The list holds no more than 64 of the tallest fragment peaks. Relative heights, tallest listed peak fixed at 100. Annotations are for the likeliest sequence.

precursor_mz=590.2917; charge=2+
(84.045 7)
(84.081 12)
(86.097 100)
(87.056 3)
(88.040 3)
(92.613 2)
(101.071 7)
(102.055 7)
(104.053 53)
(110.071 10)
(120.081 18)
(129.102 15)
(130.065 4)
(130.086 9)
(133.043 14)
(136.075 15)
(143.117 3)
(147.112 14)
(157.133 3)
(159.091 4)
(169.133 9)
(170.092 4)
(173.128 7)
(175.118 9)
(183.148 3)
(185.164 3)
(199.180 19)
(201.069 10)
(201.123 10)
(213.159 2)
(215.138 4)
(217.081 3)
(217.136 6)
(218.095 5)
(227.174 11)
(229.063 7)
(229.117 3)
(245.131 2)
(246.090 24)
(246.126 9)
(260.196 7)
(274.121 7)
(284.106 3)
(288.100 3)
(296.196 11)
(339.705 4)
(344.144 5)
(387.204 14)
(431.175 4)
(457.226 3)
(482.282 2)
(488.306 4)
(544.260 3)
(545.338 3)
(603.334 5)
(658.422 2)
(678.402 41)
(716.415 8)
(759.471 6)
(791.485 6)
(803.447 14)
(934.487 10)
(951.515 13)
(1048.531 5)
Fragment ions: 84.081: Imm-K-NH3; 86.097: Imm-L/I; 87.056: Imm-N; 88.040: Imm-D; 104.053: Imm-M; 129.102: y1-H2O; 130.086: y1-NH3; 147.112: y1; 173.128: internal SL-CO; 201.123: internal SL; 218.095: a2; 229.063: b2-NH3; 229.117: internal LD; 246.090: b2; 260.196: y2; 344.144: internal LDD; 431.175: internal SLDD; 457.226: internal LDDI; 488.306: y4; 603.334: y5; 716.415: y6; 803.447: y7; 934.487: y8; 1048.531: y9
Call: MNMSLDDIIK, probability 99%
Monoisotopic mass: 1178.5675 Da
Precursor mass error: +1.1 ppm
Backbone bonds with an ion: 8 of 9
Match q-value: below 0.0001
Protein match: RRM domain-containing protein (LOC115591047, A0A671TNQ9)
Position in protein: 6-15
Probably mixed in: ILC(+57.02)IPVHGLR [z=2] - 175.118: y1; 227.174: b2; 387.204: b3; 482.282: y4; 678.402: y6; 791.485: y7; 951.515: y8

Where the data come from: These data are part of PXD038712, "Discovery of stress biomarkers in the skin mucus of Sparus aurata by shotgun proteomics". The sample under study is from Sparus aurata. Sample details: material: skin mucus; treatment: hypoxia. Peptides were produced with trypsin as the protease. Note that the instrument was Q Exactive.